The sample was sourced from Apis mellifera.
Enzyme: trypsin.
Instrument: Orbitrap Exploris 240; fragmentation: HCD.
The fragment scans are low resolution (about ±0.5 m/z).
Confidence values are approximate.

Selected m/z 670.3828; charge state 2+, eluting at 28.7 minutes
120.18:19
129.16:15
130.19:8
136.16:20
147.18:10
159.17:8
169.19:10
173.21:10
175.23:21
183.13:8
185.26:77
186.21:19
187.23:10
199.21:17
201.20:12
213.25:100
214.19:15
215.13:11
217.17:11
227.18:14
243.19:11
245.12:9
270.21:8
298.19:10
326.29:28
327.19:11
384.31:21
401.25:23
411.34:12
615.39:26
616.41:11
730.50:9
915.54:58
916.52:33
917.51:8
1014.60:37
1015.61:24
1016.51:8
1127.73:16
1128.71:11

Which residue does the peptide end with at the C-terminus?
That is arginine (R).

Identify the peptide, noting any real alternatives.
- VLIVGQDTLPER (prob. 99%)

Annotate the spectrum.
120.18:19 ?
129.16:15 ?
130.19:8 ?
136.16:20 ?
147.18:10 ?
159.17:8 ?
169.19:10 ?
173.21:10 ?
175.23:21 y1
183.13:8 ?
185.26:77 a2
186.21:19 ?
187.23:10 ?
199.21:17 ?
201.20:12 ?
213.25:100 b2
214.19:15 ?
215.13:11 ?
217.17:11 ?
227.18:14 ?
243.19:11 ?
245.12:9 ?
270.21:8 ?
298.19:10 a3
326.29:28 b3
327.19:11 ?
384.31:21 y3-NH3
401.25:23 y3
411.34:12 ?
615.39:26 y5
616.41:11 y5 isotope
730.50:9 y6
915.54:58 y8
916.52:33 y8 isotope
917.51:8 ?
1014.60:37 y9
1015.61:24 y9 isotope
1016.51:8 ?
1127.73:16 y10
1128.71:11 y10 isotope